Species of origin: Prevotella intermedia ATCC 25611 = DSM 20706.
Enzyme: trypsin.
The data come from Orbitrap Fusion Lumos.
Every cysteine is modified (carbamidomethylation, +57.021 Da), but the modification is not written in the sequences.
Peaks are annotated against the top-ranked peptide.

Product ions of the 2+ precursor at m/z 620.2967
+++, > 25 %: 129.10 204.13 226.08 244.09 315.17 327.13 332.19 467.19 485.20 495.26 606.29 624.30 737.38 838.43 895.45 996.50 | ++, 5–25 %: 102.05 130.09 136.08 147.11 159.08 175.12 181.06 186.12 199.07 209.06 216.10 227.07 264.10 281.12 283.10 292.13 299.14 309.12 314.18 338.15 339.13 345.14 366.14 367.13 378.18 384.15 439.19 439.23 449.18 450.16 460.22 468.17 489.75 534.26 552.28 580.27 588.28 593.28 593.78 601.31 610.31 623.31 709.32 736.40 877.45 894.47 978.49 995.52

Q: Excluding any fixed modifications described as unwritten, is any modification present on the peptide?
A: Yes, this peptide carries deamidation on Q7.

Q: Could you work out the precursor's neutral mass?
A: M = (m/z − 1.00728) × 2 = 1238.579 Da.

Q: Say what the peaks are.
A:
147.11 y1
204.13 y2
332.19 y3
495.26 y4
624.30 y5
737.38 y6
838.43 y7
895.45 y8
996.50 y9
244.09 b2
345.14 b3
129.10 y1-H2O
130.09 y1-NH3
186.12 y2-H2O
314.18 y3-H2O
315.17 y3-NH3
877.45 y8-H2O
439.23 y8-H2O^2+
978.49 y9-H2O
489.75 y9-H2O^2+
226.08 b2-H2O
227.07 b2-NH3
327.13 b3-H2O
384.15 b4-H2O
485.20 b5-H2O
102.05 a1
216.10 a2
159.08 int TG
292.13 int YQ
136.08 Y immonium

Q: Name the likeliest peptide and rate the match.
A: ENTGTLQ[+0.9840]YQGK
Confidence: secure, 98%